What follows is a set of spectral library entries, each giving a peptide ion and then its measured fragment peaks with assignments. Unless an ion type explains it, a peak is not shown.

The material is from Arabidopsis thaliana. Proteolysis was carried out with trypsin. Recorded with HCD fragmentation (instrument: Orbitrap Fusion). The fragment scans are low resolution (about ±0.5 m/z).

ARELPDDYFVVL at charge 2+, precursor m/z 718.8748
231.1;38 "y2"
470.3;7 "b4"
481.0;20 "b8 2+"
554.2;11 "b9 2+"
682.4;10 "b6"
779.5;6 "b7-H2O"
797.4;60 "b7"
798.4;18 "b7 13C"
960.4;87 "b8"
961.5;52 "b8 13C"
1079.5;16 "a9"
1080.6;12 "y9"
1107.5;100 "b9"
1108.5;58 "b9 13C"
1206.6;61 "b10"
1207.7;52 "b10 13C"
How sure: 0.99

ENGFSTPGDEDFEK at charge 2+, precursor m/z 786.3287
226.1;16 "b2-H2O"
244.1;7 "b2"
283.1;16 "b3-H2O"
301.2;14 "b3"
423.2;8 "y3"
430.1;6 "b4-H2O"
469.2;5 "y8 2+"
538.3;8 "y4"
667.3;11 "y5"
777.4;4 "prec-H2O 2+"
782.3;4 "y6"
790.3;7 "b8"
839.4;10 "y7"
918.4;6 "y8-H2O"
936.4;100 "y8"
937.6;58 "y8 13C"
1037.5;17 "y9"
1038.4;8 "y9 13C"
1124.5;34 "y10"
1125.6;21 "y10 13C"
1328.5;8 "y12"
1329.5;4 "y12 13C"
How sure: 0.99